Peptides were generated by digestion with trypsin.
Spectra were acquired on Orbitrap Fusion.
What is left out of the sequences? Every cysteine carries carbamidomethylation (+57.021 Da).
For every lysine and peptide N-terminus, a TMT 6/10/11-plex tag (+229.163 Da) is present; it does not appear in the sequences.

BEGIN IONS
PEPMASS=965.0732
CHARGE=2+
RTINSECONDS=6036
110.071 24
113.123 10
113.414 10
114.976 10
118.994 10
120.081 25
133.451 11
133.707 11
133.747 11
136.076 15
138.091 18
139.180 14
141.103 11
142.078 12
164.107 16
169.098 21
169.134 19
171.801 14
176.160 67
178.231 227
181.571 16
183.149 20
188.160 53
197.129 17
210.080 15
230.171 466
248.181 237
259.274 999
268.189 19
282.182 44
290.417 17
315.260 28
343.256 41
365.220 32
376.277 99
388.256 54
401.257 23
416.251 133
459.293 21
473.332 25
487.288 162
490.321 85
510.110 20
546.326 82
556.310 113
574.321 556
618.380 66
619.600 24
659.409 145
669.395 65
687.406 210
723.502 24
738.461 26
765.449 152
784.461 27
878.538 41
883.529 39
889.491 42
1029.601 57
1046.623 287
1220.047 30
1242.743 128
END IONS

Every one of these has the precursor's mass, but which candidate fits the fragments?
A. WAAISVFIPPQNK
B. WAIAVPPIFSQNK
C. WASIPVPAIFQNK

C, sequence WASIPVPAIFQNK.

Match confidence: 99%
Interpreted peaks: Imm-F at 120.081, internal PA-CO at 141.103, internal PA at 169.098, internal PV-CO at 169.134, internal PV at 197.129, tag ion at 230.171, internal PAI at 282.182, internal PVPA at 365.220, y1 at 376.277, a1 at 388.256, b1 at 416.251, a2 at 459.293, b2 at 487.288, y2 at 490.321, a3 at 546.326, b3-H2O at 556.310, b3 at 574.321, y3 at 618.380, a4 at 659.409, b4-H2O at 669.395, b4 at 687.406, y4 at 765.449, b5 at 784.461, y5 at 878.538, b6 at 883.529, y7-NH3 at 1029.601, y7 at 1046.623, y9 at 1242.743